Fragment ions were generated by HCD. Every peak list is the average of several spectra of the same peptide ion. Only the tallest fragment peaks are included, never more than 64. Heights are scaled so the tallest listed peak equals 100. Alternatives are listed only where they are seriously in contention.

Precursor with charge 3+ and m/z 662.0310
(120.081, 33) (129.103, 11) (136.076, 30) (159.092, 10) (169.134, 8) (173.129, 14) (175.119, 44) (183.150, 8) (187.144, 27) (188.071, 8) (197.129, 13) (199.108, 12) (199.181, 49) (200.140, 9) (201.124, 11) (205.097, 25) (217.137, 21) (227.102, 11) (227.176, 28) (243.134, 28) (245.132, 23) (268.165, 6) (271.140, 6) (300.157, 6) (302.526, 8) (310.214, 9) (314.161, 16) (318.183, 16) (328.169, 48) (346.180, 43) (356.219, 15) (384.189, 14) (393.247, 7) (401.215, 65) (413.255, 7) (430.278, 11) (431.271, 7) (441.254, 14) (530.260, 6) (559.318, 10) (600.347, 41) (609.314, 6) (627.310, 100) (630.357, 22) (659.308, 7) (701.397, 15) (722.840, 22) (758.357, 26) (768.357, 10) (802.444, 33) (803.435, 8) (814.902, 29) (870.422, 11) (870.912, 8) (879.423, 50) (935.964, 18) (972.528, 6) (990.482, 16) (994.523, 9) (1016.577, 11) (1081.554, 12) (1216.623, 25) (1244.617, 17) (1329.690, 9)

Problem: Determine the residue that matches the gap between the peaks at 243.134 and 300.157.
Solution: They sit 57.023 apart, and that matches glycine (G) (residue mass 57.021).

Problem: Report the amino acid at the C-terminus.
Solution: That is arginine (R).

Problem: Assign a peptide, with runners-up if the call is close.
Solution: LEGVEMPLVTLTAAEALAR [0.99]

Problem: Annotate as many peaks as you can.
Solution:
y1: 175.119
b2: 243.134
b3: 300.157
y4-NH3: 413.255
y4: 430.278
y5: 559.318
y6: 630.357
b6: 659.308
y7: 701.397
y8: 802.444
y8+i: 803.435
y10: 1016.577

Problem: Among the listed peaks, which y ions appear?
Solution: y1, y4, y5, y6, y7, y8 and y10.

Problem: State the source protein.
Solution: Uncharacterized protein YhfG (yhfG, P0ADX5), residues 27 to 45.